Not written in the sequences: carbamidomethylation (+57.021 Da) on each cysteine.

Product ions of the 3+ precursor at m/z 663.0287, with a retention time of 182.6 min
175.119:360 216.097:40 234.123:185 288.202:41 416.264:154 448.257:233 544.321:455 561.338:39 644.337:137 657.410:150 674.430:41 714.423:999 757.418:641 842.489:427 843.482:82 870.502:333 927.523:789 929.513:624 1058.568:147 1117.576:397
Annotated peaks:
- y1, 175.119
- internal SQ, 216.097
- y2, 288.202
- y3, 416.264
- y4, 544.321
- b6, 644.337
- y5, 657.410
- y6, 714.423
- b7, 757.418
- y7, 842.489
- b8, 870.502
- b9, 927.523
- y8, 929.513
- b10, 1058.568
- y10, 1117.576
Possible identities:
1. SRLEGTLLGMSQGLQQLR, high
Mods: none
Chemical formula: C83H147N27O27S
Precursor mass error: -1.9 ppm
Matched intensity: 91%
Bond coverage: 12 of 17
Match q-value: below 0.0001
Protein: C4-dicarboxylate transport transcriptional regulatory protein (dctD-III, Q88N15)
Location: 138-155
Neutral mass: 1986.064 Da
Order not fixed by the main ion series: S1-T6

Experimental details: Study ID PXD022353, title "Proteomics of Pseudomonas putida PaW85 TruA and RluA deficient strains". The sample under study is from Pseudomonas putida KT2440. Sample conditions: strain: PaW85 (KT2440 isogenic); material: whole cells; genotype: wild type; medium: M9 glucose + casamino acids; time: mid-log phase. The protein sample was treated with trypsin for digestion. The experiment used LTQ Orbitrap XL as its mass spectrometer.